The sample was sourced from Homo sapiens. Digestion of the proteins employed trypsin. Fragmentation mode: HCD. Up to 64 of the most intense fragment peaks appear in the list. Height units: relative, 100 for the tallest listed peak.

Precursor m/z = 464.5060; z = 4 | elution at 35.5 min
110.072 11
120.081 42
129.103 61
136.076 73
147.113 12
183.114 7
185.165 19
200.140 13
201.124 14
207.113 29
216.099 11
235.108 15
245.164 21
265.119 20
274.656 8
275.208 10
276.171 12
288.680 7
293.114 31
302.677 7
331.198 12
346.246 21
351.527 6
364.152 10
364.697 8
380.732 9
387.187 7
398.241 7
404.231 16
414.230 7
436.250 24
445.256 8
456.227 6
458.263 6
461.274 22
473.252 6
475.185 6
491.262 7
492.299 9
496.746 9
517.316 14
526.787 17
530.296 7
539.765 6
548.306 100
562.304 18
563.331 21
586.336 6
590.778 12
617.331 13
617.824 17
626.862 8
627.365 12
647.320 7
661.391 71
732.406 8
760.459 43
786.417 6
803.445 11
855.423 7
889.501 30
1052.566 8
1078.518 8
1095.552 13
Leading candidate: FKQISQAYEVLSDAKK (high)
Modifications: none
Molecular formula: C84H135N21O26
Error: +3.3 ppm
Matched intensity: 82%
Bonds covered: 14 of 15
Protein match: DnaJ homolog subfamily A member 1 (DNAJA1, P31689)
Location: 45-60
Organism: Homo sapiens
Observed mass: 1853.995 Da
Ion assignments:
120.081 imm. F
129.103 y(1)-H2O
136.076 imm. Y
147.113 y(1)
183.114 int. IS-H2O
200.140 int. AK
201.124 int. IS
207.113 int. AY-CO
216.099 int. SQ
235.108 int. AY
265.119 int. YE-CO
274.656 y(5)(2+)
275.208 y(2)
276.171 b(2)
293.114 int. YE
302.677 b(5)(2+)
331.198 y(6)(2+)
346.246 y(3)
351.527 y(9)(3+)
364.152 int. AYE
380.732 y(7)(2+)
387.187 int. LSDA
404.231 b(3)
436.250 y(8)-H2O(2+)
445.256 y(8)(2+)
461.274 y(4)
517.316 b(4)
526.787 y(9)(2+)
530.296 y(5)-H2O
539.765 b(9)-NH3(2+)
548.306 y(5)
562.304 y(10)(2+)
586.336 b(5)-H2O
617.331 y(11)-H2O(2+)
617.824 y(11)-NH3(2+)
661.391 y(6)
732.406 b(6)
760.459 y(7)
786.417 b(7)-NH3
803.445 b(7)
889.501 y(8)
1052.566 y(9)
1078.518 b(9)-NH3
1095.552 b(9)